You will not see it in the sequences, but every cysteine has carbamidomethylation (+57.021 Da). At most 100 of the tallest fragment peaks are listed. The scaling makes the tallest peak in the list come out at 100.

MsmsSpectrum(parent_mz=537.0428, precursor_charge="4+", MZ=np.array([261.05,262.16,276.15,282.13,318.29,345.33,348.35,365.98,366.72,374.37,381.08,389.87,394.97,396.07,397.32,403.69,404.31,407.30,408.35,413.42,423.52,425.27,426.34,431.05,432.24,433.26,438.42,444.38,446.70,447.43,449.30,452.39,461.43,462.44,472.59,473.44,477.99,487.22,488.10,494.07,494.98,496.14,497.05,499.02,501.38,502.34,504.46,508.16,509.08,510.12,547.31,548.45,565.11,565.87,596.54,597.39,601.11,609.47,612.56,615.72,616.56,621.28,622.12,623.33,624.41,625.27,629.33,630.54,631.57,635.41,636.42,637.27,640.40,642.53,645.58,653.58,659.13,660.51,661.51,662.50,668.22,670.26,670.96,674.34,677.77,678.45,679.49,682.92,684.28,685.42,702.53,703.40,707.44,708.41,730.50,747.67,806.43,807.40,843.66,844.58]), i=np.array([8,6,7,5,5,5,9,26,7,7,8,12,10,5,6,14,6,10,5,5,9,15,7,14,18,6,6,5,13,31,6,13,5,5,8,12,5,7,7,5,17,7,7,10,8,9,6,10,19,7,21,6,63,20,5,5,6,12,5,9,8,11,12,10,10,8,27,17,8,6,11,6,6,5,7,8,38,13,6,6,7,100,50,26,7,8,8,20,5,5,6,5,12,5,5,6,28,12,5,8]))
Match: VAAGHELQPLAIVDQRPSSR at M+1
Probability correct: 35%
Close rivals: VAAGHELQPLAIVDQ[Deamidated]RPSSR, probability 30%; VAAGHELQ[Deamidated]PLAIVDQRPSSR, probability 10%
Fragment matches under the best match: 403.69 = b8++ | 452.39 = b9++ | 509.08 = b10++ | 547.31 = b6-H2O | 548.45 = b6-H2O iso1 | 565.11 = y10++ or b6 | 621.28 = y11++ | 659.13 = y18+++ | 670.26 = y12++ | 678.45 = b7 | 730.50 = y6 | 806.43 = b8 | 807.40 = b8 iso1

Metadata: The study's record names Mus musculus and Rattus norvegicus. The sample: material: brain membrane fraction; treatment: affinity purification with anti-NRX1A; method: Orbitrap Elite, CID top10. Digest: trypsin. Fragment masses are of low resolution, good to about 0.5 m/z.